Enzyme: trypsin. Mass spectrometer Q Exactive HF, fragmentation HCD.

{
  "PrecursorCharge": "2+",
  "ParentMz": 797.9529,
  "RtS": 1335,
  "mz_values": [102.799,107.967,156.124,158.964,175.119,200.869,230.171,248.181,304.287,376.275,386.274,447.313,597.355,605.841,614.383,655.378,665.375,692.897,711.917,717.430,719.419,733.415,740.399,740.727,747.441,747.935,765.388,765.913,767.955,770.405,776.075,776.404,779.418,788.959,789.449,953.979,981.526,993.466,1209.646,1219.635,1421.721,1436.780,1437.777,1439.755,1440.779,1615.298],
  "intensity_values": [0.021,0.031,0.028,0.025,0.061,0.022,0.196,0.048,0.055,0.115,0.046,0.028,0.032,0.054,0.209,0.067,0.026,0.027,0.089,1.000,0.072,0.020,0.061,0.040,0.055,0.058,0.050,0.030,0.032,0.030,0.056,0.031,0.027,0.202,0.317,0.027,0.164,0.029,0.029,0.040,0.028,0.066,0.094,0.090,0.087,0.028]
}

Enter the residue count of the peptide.
It contains 11 residues.

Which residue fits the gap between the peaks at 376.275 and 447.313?
The gap amounts to 71.038; the matching residue is alanine (A) at residue mass 71.037.

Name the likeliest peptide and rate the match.
1. (tmt)-RLDSASASMAK(tmt) - 0.95

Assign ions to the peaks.
230.171 tag ion, 376.275 y(1), 386.274 b(1), 447.313 y(2), 597.355 b(3)-NH3, 614.383 b(3), 665.375 y(4), 788.959 parent-H2O 2+, 789.449 parent-NH3 2+, 981.526 y(8), 1209.646 y(10), 1219.635 b(10)

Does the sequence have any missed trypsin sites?
n = 1; after R1.